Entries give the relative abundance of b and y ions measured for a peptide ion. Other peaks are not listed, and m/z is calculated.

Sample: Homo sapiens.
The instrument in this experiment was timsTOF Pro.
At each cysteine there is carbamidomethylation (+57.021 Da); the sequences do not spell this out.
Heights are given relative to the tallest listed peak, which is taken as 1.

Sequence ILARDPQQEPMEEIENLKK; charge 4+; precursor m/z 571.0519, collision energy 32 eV
526.28 = 1.000 b9²⁺
569.34 = 0.786 b5
615.82 = 0.661 y10²⁺
631.38 = 0.554 y5
744.46 = 0.428 y6
794.45 = 0.107 b7
873.50 = 0.455 y7
922.51 = 0.616 b8
1002.55 = 0.223 y8
1230.64 = 0.723 y10
1537.73 = 0.518 b13

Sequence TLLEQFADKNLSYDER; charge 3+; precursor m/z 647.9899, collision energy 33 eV
669.28 = 0.573 y5
807.87 = 0.708 y13²⁺
864.42 = 0.396 y14²⁺
896.41 = 1.000 y7
920.96 = 0.698 y15²⁺
1046.55 = 0.771 b9
1160.59 = 0.479 b10
1210.57 = 0.094 y10

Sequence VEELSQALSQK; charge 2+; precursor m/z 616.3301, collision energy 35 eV
229.12 = 0.707 b2
358.16 = 1.000 b3
475.29 = 0.598 y4
546.32 = 0.750 y5
674.38 = 0.587 y6
761.42 = 0.859 y7
874.50 = 0.413 y8
1003.54 = 0.663 y9
1132.58 = 0.717 y10

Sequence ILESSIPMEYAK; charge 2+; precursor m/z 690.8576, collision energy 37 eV
356.22 = 0.744 b3
381.21 = 0.400 y3
510.26 = 0.744 y4
641.30 = 0.381 y5
643.37 = 0.400 b6
738.35 = 1.000 y6
851.43 = 0.594 y7
938.47 = 0.538 y8
1025.50 = 0.494 y9
1154.54 = 0.194 y10
1267.62 = 0.356 y11

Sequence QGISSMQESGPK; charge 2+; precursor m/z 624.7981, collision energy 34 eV
299.17 = 1.000 b3
301.19 = 0.074 y3
645.32 = 0.405 y6
776.36 = 0.405 y7
863.39 = 0.248 y8
950.42 = 0.934 y9
1063.51 = 0.331 y10
1120.53 = 0.562 y11

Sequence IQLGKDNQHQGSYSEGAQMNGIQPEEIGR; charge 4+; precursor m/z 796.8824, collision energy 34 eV
603.31 = 0.611 y5
686.34 = 0.153 y12²⁺
700.36 = 1.000 y6
778.88 = 0.599 b14²⁺
828.42 = 0.350 y7
843.40 = 0.764 b15²⁺
871.91 = 0.497 b16²⁺
907.43 = 0.363 b17²⁺
971.46 = 0.248 b18²⁺
998.53 = 0.338 y9
1036.98 = 0.484 b19²⁺

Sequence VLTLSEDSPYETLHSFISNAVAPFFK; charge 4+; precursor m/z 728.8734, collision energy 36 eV
269.65 = 0.115 y4²⁺
294.18 = 0.198 y2
314.21 = 0.323 b3
427.29 = 0.180 b4
514.32 = 0.309 b5
538.30 = 0.525 y4
609.34 = 1.000 y5
708.41 = 0.373 y6
758.39 = 0.309 b7
779.45 = 0.253 y7
789.43 = 0.300 y14²⁺
845.43 = 0.083 b8
893.49 = 0.341 y8
904.47 = 0.479 y16²⁺
966.98 = 0.424 b17²⁺
980.52 = 0.396 y9
986.00 = 0.235 y17²⁺
1034.53 = 0.180 y18²⁺
1093.60 = 0.318 y10
1200.08 = 0.041 y21²⁺
1327.70 = 0.419 y12

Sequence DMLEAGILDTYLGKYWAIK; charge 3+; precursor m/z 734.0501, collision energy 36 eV
247.07 = 0.863 b2
331.23 = 0.564 y3
621.85 = 0.547 y10²⁺
680.38 = 0.718 y5
730.34 = 0.461 b7
820.96 = 0.803 y14²⁺
856.47 = 0.812 y15²⁺
865.49 = 0.504 y7
921.00 = 0.957 y16²⁺
977.54 = 0.684 y17²⁺
978.58 = 1.000 y8
1059.50 = 0.077 b10
1357.72 = 0.393 y11
1640.90 = 0.077 y14

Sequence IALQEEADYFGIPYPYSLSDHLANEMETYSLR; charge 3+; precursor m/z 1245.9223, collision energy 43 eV
870.42 = 0.489 b8
899.43 = 0.284 y7
1033.48 = 1.000 b9
1193.55 = 0.659 y20²⁺
1237.57 = 0.659 b11
1278.61 = 0.557 y22²⁺
1350.66 = 0.943 b12

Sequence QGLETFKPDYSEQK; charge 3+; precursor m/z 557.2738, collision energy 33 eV
404.21 = 0.662 y3
491.25 = 0.717 y4
497.75 = 0.572 y8²⁺
654.31 = 0.338 y5
686.33 = 1.000 y11²⁺
762.35 = 0.586 b13²⁺
769.34 = 0.427 y6
866.39 = 0.400 y7
994.48 = 0.517 y8